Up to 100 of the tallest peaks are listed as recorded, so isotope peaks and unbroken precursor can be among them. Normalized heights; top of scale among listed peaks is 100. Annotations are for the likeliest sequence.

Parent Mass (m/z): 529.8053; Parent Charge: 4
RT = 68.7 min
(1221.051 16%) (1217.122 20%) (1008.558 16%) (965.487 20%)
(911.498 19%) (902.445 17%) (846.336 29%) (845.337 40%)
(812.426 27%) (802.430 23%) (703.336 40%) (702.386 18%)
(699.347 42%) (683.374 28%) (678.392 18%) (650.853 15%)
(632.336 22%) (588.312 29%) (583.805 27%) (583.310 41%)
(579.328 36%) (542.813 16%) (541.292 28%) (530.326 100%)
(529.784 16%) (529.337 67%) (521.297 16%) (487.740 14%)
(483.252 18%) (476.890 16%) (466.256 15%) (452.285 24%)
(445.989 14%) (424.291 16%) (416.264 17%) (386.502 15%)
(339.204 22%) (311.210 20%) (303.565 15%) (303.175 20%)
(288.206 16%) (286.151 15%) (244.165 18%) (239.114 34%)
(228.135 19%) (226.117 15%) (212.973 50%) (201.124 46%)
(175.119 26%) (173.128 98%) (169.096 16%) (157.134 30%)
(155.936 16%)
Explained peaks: 173.128 -> a2; 201.124 -> b2; 244.165 -> y2; 339.204 -> internal-LPAG; 452.285 -> internal-PAGIL; 483.252 -> y8^2+; 583.310 -> y10^2+; 632.336 -> y5; 683.374 -> y12^2+; 802.430 -> y7; 965.487 -> y8
ID: SLPAGILVSLSIYGLHHNPK (fairly high, 90%)
PTMs: none
Theoretical neutral mass: 2115.1841 Da
Precursor error: +3.8 ppm
Cleavages seen: 7 of 19
Order taken from the database: S1-L2, P3-V8, S9-L10, S11-I12, G14-L15, H16-N18, P19-K20
Likely also present: LAVEALSSLDGDLAGR, 3+, precursor 529.62. Ions: 175.119 -> y1; 303.175 -> y3; 416.264 -> y4; 588.312 -> y6; 703.336 -> y7

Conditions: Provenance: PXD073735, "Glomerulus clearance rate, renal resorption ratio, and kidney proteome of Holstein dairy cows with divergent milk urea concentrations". Species of origin: Bos taurus. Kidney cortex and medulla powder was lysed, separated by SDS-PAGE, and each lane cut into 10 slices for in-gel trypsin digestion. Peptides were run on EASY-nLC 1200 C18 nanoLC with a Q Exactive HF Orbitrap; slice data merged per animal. The sample: strain: German Holstein; material: kidney cortex and medulla; medium: total mixed ration, 15% crude protein. Enzymatic digestion was performed using trypsin. Acquired on Q Exactive HF.